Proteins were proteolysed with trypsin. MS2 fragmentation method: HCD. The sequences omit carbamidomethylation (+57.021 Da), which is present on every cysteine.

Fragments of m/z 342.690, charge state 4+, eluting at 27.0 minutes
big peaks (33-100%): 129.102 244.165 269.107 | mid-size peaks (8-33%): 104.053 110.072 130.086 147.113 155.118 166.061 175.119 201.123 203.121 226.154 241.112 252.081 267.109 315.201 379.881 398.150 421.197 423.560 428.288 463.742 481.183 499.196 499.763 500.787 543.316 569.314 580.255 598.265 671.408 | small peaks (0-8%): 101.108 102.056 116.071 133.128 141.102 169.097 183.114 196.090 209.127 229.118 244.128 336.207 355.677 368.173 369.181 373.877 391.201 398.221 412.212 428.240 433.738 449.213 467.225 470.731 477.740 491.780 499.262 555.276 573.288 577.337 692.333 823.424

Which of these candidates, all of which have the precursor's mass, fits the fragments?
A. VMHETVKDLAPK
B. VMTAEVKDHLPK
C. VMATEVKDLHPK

The answer is VMHETVKDLAPK, option A.

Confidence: very strong, 99%
Matched peaks: 101.108: Imm-K; 102.056: Imm-E; 104.053: Imm-M; 110.072: Imm-H; 129.102: y1-H2O+; 130.086: y1-NH3+; 141.102: AP-CO internal; 147.113: y1+; 169.097: AP internal; 183.114: TV-H2O internal; 201.123: TV internal; 203.121: a2+; 226.154: y2-H2O+; 229.118: DL internal; 241.112: MH-CO internal; 244.128: KD internal; 244.165: y2+; 267.109: HE internal; 269.107: MH internal; 315.201: y3+; 336.207: y6++; 368.173: b3+; 379.881: y10+++; 398.150: MHE internal; 423.560: y11+++; 428.288: y4+; 467.225: HETV internal; 470.731: b8++; 491.780: y9-H2O++; 499.196: MHET internal; 500.787: y9++; 543.316: y5+; 569.314: y10++; 580.255: b5-H2O+; 598.265: b5+; 671.408: y6+